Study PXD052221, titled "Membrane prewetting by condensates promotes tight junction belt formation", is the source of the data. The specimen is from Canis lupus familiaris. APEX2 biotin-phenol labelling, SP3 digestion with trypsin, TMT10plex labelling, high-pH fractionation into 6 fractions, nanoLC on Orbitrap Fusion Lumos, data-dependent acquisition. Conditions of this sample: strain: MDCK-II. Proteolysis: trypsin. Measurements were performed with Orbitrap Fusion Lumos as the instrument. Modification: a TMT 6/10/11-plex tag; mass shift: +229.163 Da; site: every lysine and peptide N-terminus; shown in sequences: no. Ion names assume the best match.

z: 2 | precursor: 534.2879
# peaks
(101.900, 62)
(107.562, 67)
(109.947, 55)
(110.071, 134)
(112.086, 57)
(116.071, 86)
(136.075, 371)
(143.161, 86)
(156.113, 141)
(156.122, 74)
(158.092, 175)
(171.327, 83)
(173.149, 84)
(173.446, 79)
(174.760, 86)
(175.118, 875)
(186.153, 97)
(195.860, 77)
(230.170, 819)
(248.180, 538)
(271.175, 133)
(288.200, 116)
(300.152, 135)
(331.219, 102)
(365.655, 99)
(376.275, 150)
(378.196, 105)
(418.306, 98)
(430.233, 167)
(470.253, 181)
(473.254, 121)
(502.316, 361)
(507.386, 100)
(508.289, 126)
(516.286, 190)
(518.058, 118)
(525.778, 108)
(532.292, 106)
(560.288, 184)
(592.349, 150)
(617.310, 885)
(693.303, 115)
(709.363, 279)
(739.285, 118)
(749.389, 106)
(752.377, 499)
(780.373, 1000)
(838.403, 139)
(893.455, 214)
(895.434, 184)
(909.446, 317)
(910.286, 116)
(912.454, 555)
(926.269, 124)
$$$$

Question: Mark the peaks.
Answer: y1 at 175.118; y2 at 288.200; y4 at 508.289; y6 at 709.363; b2 at 473.254; b3 at 560.288; b4 at 617.310; b5 at 780.373; b6 at 893.455; y1-NH3 at 158.092; y2-NH3 at 271.175; a1 at 331.219; a3 at 532.292; a5 at 752.377; parent-NH3++ at 525.778; imm R-NH3 at 112.086; imm Y at 136.075; tag ion at 230.170

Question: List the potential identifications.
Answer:
1. ENSGYLR - 0.98

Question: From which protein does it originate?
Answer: Mitochondrial import receptor subunit TOM70 (A0A8C0TLQ3), residues 351 to 357; number of other genes with the same peptide: 2.

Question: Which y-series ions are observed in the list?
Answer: y1, y2, y4 and y6.

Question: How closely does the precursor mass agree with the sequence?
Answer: The computed m/z is 534.2878; the error is therefore +0.2 ppm.

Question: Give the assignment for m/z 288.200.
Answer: Peak at m/z 288.200, assigned y2: the last 2 residues (LR), charge 1+.